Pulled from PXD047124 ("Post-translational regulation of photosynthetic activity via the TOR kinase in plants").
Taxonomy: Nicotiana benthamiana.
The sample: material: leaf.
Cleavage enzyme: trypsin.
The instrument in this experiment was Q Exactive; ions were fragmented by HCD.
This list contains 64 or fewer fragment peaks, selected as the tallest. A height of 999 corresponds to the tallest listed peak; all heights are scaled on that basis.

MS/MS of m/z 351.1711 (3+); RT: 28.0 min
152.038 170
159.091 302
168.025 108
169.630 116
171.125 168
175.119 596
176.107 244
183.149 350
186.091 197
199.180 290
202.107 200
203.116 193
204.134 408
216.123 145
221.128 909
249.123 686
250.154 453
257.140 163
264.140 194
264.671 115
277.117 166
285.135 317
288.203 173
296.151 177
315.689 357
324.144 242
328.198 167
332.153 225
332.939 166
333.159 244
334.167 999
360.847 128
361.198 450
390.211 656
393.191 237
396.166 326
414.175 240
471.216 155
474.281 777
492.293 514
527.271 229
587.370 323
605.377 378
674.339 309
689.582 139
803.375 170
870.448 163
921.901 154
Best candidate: TFEFHWGK
Chance of being right: 99%
Modified residues: none; Chemical formula: C52H66N12O12; Error: -0.8 ppm; Share of listed intensity explained: 33%; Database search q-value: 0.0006; Neutral mass: 1050.491 Da; Order not fixed by the main ion series: T1-F2, G7-K8
Labelled peaks: 159.091 -> immonium W, 204.134 -> y_2, 221.128 -> a_2, 249.123 -> b_2, 264.140 -> y_4(2+), 390.211 -> y_3, 393.191 -> y_6-18(2+), 396.166 -> int. EFH-18, 414.175 -> int. EFH, 471.216 -> int. FHW, 527.271 -> y_4, 674.339 -> y_5, 803.375 -> y_6